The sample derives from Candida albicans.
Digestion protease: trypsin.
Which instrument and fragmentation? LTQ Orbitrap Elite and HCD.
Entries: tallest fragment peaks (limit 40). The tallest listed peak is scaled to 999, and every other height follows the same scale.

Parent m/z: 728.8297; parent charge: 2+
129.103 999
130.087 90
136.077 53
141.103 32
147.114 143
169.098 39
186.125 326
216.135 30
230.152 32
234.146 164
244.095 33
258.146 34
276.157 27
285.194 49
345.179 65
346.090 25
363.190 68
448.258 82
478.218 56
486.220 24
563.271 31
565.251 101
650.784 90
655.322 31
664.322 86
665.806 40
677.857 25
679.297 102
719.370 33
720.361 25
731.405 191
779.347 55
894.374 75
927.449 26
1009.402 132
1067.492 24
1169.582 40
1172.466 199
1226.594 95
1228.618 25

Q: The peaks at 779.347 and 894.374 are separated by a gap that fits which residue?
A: The gap is 115.027, which matches aspartate (D), residue mass 115.027.

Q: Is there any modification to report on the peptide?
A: None to report.

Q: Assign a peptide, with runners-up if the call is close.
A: VGKYDDDVSDESK
Estimated confidence: confident, 99%

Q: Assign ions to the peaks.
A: 147.114 -> y1 | 234.146 -> y2 | 363.190 -> y3 | 478.218 -> y4 | 565.251 -> y5 | 664.322 -> y6 | 779.347 -> y7 | 894.374 -> y8 | 1009.402 -> y9 | 1172.466 -> y10 | 650.784 -> y11^2 | 679.297 -> y12^2 | 285.194 -> b3 | 448.258 -> b4 | 130.087 -> y1-NH3 | 216.135 -> y2-H2O | 345.179 -> y3-H2O | 129.103 -> a2 | 186.125 -> int GK | 346.090 -> int DDD | 136.077 -> Imm-Y